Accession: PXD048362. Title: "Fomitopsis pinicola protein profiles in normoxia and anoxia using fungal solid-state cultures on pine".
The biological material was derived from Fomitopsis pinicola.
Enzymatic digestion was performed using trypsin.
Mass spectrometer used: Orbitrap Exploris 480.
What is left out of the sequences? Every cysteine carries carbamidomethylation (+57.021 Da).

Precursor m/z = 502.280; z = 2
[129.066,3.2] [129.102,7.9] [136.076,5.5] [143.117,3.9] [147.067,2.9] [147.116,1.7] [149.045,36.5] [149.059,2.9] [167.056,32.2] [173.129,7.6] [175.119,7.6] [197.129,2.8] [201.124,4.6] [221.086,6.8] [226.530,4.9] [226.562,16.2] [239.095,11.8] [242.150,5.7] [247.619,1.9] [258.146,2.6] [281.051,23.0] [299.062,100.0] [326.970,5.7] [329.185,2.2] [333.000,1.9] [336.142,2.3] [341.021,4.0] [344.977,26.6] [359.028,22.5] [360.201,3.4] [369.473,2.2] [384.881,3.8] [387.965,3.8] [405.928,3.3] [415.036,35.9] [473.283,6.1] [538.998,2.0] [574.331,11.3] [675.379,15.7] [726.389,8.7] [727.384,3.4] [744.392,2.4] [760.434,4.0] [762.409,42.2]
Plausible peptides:
- AGISTTLNAR [99%]
Modified residues: none; Chemical formula: C41H74N14O15; Intensity explained: 19%; Bonds covered: 7 of 9; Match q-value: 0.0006; Observed mass: 1002.545 Da; Residues the ladder does not order: A1-G2, N8-A9
Fragment matches: 175.119 (y1), 360.201 (y3), 473.283 (y4), 574.331 (y5), 675.379 (y6), 762.409 (y7), 129.066 (b2), 242.150 (b3), 329.185 (b4)